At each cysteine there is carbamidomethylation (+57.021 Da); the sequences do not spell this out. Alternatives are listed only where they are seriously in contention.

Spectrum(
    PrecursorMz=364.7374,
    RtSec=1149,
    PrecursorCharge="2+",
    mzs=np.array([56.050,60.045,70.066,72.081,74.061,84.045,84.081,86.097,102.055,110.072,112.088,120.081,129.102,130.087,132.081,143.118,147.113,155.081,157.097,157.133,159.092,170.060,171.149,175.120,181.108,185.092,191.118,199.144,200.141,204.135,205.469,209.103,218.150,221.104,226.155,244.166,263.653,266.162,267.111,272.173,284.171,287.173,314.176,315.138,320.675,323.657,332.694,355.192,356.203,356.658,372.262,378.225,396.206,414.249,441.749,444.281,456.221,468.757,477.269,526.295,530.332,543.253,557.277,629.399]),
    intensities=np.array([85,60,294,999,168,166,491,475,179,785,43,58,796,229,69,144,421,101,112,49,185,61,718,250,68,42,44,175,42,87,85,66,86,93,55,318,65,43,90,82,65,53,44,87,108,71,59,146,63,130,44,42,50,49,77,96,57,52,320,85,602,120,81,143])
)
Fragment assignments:
147.113 → y1
244.166 → y2
372.262 → y3
530.332 → y5
629.399 → y6
199.144 → b2
129.102 → y1-H2O
130.087 → y1-NH3
226.155 → y2-H2O
171.149 → a2
287.173 → SAK internal
60.045 → immonium S
70.066 → immonium P
72.081 → immonium V
84.081 → immonium K-NH3
Interpretation: VVSAKPK
How sure: 0.95
PTMs: none
Chemical formula: C33H61N9O9
Calculated mass: 727.4592 Da
Matched intensity: 49%
Bond coverage: 5 of 6
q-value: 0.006
Source protein: NEDD4-like E3 ubiquitin-protein ligase WWP2 (WWP2, O00308)
Residues: 24-30
Protein's organism: Homo sapiens

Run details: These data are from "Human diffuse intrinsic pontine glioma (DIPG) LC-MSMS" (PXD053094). The sample analysed here came from Homo sapiens. Experimental condition: material: anti-Flag immunoprecipitate from whole-cell lysate; extract: Flag affinity pull-down, SDS-PAGE gel bands. The peptides come from proteins digested with trypsin. The measurements used Q Exactive HF as the mass spectrometer and HCD for fragmentation.